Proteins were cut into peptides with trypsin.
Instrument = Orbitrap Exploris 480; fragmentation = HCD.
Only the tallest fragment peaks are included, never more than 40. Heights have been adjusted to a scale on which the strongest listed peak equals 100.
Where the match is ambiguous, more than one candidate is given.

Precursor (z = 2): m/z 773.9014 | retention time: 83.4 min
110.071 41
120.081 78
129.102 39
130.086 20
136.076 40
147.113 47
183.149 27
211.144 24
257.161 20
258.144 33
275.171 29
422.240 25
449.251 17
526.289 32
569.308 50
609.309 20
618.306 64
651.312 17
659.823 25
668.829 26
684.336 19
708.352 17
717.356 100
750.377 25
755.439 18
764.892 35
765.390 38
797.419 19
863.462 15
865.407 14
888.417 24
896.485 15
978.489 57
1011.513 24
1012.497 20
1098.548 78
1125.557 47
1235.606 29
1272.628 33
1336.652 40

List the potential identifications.
  LPTHSDVLDFFQK [99%]

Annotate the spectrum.
110.071 (immonium H), 120.081 (immonium F), 129.102 (y1-H2O), 130.086 (y1-NH3), 147.113 (y1), 183.149 (a2), 211.144 (b2), 257.161 (y2-H2O), 258.144 (y2-NH3), 275.171 (y2), 422.240 (y3), 449.251 (b4), 569.308 (y4), 618.306 (y10^2+), 651.312 (b6), 659.823 (y11-H2O^2+), 668.829 (y11^2+), 684.336 (y5), 708.352 (y12-H2O^2+), 717.356 (y12^2+), 750.377 (b7), 764.892 (precursor-H2O^2+), 765.390 (precursor-NH3^2+), 797.419 (y6), 863.462 (b8), 896.485 (y7), 978.489 (b9), 1011.513 (y8), 1098.548 (y9), 1125.557 (b10), 1235.606 (y10), 1272.628 (b11), 1336.652 (y11)

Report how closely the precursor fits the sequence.
m/z (calc) = 773.8986; error = +3.6 ppm.

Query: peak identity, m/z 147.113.
Peak at m/z 147.113, assigned y1: the last residue (K), charge 1+.

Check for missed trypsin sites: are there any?
Missed sites: 0.